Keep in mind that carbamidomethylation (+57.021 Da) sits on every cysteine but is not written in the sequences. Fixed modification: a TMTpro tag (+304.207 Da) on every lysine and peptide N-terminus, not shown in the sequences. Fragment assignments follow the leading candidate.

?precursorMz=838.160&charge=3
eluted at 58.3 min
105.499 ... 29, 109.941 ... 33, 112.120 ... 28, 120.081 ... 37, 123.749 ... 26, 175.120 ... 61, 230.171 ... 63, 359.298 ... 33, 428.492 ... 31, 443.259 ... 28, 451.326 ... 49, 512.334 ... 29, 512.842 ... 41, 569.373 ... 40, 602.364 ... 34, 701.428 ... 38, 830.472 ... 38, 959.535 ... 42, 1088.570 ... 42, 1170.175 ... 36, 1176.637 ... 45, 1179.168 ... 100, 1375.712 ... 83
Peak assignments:
ion	m/z
y1+	175.120
y5+	602.364
y6+	701.428
y7+	830.472
y8+	959.535
y9+	1088.570
y12+	1375.712
b4++	512.842
b5++	569.373
Putative peptide: KSSLISSLEEEVSILNR
Probability: 99%
Calculated monoisotopic mass: 2511.4405 Da | Share of listed intensity explained: 42% | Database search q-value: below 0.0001 | Source protein: Nuclear mitotic apparatus protein 1 (Numa1, E9Q7G0) | Protein's organism: Mus musculus | Neutral mass: 2511.458 Da

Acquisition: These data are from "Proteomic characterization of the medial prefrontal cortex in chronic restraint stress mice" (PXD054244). Sample: Mus musculus. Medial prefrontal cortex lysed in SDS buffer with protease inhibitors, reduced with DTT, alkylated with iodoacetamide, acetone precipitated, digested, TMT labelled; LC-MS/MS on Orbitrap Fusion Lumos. Recorded for this sample: material: medial prefrontal cortex. Digestion: trypsin. Note that the instrument was Orbitrap Fusion Lumos.